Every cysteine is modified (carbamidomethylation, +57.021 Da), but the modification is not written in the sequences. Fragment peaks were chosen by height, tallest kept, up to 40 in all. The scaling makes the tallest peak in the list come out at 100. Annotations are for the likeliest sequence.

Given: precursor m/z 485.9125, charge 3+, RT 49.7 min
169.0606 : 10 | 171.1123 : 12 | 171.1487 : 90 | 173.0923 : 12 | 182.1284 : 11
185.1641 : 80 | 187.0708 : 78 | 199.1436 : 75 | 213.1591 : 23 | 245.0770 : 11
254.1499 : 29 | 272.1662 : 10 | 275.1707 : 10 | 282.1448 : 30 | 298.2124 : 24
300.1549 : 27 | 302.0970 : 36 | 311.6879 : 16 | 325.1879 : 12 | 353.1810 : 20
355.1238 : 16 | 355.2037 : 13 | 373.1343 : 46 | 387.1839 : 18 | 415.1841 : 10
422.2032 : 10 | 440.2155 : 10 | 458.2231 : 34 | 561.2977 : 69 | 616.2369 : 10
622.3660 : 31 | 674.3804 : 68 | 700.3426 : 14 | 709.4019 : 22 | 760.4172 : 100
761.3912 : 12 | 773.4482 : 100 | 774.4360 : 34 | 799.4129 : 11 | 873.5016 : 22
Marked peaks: 622.3660: y5+, 311.6879: y5++, 709.4019: y6+, 355.2037: y6++, 169.0606: b2-NH3+, 616.2369: b6-H2O+
Ranked matches:
1. QGEM[Oxidation]ATISPLQHK - weak

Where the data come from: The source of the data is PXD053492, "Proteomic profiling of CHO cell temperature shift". The analysed material came from Cricetulus griseus. Conditions of this sample: strain: CHO-K1 (monoclonal antibody producing); material: cells; medium: SFM-II; treatment: temperature shift to 31 °C. Cleavage enzyme: trypsin. MS2 spectra: HCD, acquired on Orbitrap Eclipse.